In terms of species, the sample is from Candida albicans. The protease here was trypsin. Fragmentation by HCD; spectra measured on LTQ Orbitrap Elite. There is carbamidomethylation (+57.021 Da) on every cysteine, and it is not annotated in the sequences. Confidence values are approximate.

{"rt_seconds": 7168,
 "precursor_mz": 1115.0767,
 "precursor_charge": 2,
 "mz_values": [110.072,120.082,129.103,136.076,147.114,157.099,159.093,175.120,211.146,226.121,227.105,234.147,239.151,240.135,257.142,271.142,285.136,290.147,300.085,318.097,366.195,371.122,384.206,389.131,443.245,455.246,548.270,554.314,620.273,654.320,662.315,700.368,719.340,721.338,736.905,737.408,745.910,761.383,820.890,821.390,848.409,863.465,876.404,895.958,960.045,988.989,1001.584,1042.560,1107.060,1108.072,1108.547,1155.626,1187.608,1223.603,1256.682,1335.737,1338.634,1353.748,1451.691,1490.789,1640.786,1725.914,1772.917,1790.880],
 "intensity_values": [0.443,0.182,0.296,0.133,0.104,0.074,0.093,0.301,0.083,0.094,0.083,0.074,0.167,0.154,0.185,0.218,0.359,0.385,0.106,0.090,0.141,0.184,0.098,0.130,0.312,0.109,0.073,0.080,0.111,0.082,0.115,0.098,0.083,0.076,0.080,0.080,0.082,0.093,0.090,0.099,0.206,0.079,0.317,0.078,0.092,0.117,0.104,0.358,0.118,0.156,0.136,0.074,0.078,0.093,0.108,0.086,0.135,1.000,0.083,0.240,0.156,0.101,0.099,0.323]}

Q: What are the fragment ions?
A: 175.120 = y1 +R | 290.147 = y2 +D | 620.273 = y6 | 719.340 = y7 +V | 1042.560 = y10 +PLI | 1155.626 = y11 +L | 1256.682 = y12 +T | 1353.748 = y13 +P | 1490.789 = y14 +H | 745.910 = y14++ | 157.099 = b2 +GV | 271.142 = b3 +N | 876.404 = b8 | 1187.608 = b11 +PTL | 1335.737 = y13-H2O | 736.905 = y14-H2O++ | 721.338 = b7-H2O | 129.103 = a2 | 848.409 = a8 | 211.146 = int(LP) | 257.142 = int(FH-CO) | 285.136 = int(FH) | 110.072 = immonium H | 120.082 = immonium F | 136.076 = immonium Y | 737.408 = y14-H2O++ isotope

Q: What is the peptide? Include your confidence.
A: GVNYASFHPTLPLIVSAGDDR
Match confidence: 99%